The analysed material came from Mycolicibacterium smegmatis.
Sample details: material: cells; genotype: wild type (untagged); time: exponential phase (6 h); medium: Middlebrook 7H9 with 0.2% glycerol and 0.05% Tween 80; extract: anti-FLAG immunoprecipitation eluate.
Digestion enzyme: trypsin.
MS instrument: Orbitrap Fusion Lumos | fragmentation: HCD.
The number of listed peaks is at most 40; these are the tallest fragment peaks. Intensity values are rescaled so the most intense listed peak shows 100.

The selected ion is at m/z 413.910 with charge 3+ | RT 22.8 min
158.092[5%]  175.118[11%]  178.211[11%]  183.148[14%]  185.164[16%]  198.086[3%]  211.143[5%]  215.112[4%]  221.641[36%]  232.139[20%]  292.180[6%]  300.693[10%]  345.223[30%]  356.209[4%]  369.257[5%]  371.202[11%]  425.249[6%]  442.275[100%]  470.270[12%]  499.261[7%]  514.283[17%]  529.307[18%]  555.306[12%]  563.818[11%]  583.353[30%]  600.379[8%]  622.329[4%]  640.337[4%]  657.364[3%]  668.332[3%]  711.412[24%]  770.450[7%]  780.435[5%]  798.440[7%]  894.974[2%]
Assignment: LVRVDQSPIGR
Probability correct: 99%
Share of listed intensity explained: 91%
Backbone bonds with an ion: 9 of 10
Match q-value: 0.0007
From protein: UvrABC system protein A (uvrA, A0QYW4)
Species: Mycolicibacterium smegmatis
Order not shown by the fragments: V4-D5
Explained peaks: 175.118 (y1), 232.139 (y2), 345.223 (y3), 442.275 (y4), 221.641 (y4 2+), 529.307 (y5), 657.364 (y6), 514.283 (y9 2+), 563.818 (y10 2+), 369.257 (b3), 583.353 (b5), 292.180 (b5 2+), 711.412 (b6), 356.209 (b6 2+), 798.440 (b7), 158.092 (y1-NH3), 215.112 (y2-NH3), 425.249 (y4-NH3), 640.337 (y6-NH3), 555.306 (y10-NH3 2+), 780.435 (b7-H2O), 185.164 (a2), 770.450 (a7), 183.148 (int(PI-CO)), 211.143 (int(PI)), 371.202 (int(RVD)), 470.270 (int(VRVD)), 499.261 (int(RVDQ))